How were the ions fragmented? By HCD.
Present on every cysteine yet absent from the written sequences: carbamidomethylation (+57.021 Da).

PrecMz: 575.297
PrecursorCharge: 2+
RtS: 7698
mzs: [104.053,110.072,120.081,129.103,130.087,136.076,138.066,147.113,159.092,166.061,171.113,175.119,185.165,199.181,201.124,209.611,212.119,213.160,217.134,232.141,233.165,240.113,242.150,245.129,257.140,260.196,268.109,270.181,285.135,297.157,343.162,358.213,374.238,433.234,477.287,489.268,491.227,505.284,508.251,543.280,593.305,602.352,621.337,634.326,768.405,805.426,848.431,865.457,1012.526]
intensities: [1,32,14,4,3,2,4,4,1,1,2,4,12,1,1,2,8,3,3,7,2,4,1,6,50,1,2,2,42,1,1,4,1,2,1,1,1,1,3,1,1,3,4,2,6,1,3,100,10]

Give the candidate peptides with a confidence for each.
HFPFIFEGR [very high]

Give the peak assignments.
865.457 -> y7, 257.140 -> a2, 285.135 -> b2, 110.072 -> imm. H, 120.081 -> imm. F, 1012.526 -> y8, 232.141 -> y2, 768.405 -> y6, 245.129 -> int(FP), 621.337 -> y5, 175.119 -> y1, 358.213 -> int(PFI), 217.134 -> int(FP-CO), 508.251 -> y4, 848.431 -> y7-NH3, 433.234 -> y7²⁺, 634.326 -> int(PFIFE), 491.227 -> y4-NH3, 505.284 -> int(FPFI)

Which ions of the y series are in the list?
y1, y2, y4, y5, y6, y7 and y8.

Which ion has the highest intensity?
The peak at m/z 865.457 is y7: the last 7 residues (PFIFEGR), charge 1+.